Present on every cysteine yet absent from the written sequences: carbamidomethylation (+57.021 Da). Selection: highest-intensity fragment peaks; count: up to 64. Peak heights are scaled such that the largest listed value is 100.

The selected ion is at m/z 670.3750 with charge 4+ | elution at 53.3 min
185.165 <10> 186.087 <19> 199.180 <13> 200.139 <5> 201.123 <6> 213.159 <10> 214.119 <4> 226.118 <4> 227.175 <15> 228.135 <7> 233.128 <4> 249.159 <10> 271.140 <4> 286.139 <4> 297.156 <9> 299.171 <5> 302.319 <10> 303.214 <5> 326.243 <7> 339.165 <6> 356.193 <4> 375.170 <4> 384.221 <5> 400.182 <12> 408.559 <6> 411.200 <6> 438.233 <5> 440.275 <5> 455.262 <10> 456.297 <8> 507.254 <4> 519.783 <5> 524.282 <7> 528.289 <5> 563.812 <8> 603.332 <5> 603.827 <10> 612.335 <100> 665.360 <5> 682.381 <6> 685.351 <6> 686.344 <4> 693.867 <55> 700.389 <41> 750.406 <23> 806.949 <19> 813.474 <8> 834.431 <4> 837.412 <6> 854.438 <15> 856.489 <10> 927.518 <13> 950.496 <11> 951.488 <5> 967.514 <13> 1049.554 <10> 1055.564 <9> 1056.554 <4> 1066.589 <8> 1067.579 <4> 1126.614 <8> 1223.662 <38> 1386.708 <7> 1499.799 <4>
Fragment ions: 612.34 (y10(2+)), 693.87 (y11(2+)), 700.39 (y5), 1223.66 (y10), 750.41 (y12(2+)), 186.09 (b2), 806.95 (y13(2+)), 854.44 (b9), 227.18 (internal IL), 927.52 (y7), 199.18 (internal IL-CO), 967.51 (b10), 400.18 (internal NLGD), 950.50 (b10-NH3), 213.16 (internal IV), 1049.55 (b11-NH3), 455.26 (b5), 185.17 (internal IV-CO), 603.83 (y10-NH3(2+)), 856.49 (y14(2+)), 1055.56 (y8), 297.16 (internal PAQ), 1066.59 (b11), 813.47 (y6), 1126.61 (y9), 563.81 (y9(2+)), 1386.71 (y11), 228.14 (internal NL), 326.24 (internal IVI), 524.28 (internal PAQNL), 408.56 (y10(3+)), 837.41 (b9-NH3), 339.17 (b4-NH3), 682.38 (b7), 411.20 (internal PAQN), 685.35 (y11-NH3(2+)), 303.21 (y2), 519.78 (y8-NH3(2+)), 665.36 (b7-NH3), 438.23 (b5-NH3), 528.29 (y8(2+)), 299.17 (b3), 200.14 (internal NL-CO), 440.28 (y3), 603.33 (y4), 384.22 (internal NLGV), 356.19 (b4), 271.14 (internal GVN), 214.12 (internal VN), 1499.80 (y12), 286.14 (internal LGD)
Ranking:
#1 ANLGVNLGDIVILYPAQNLPYHKR (prob. 99%)
Mods: none
Elemental formula: C123H196N34O33
Theoretical neutral mass: 2677.4704 Da
Bonds covered: 19 of 23
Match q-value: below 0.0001
Measured neutral mass: 2677.471 Da

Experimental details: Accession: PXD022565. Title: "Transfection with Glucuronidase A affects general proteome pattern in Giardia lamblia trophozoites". Sampled organism(s): Giardia duodenalis assemblage B. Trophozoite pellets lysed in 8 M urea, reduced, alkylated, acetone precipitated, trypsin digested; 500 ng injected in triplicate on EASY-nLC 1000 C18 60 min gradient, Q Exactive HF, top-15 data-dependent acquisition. Experimental condition: strain: WBC6; material: trophozoites; genotype: wild type (untransfected); medium: modified TYI-S-33. The protein sample was treated with trypsin for digestion. MS2 spectra: HCD, acquired on Q Exactive HF.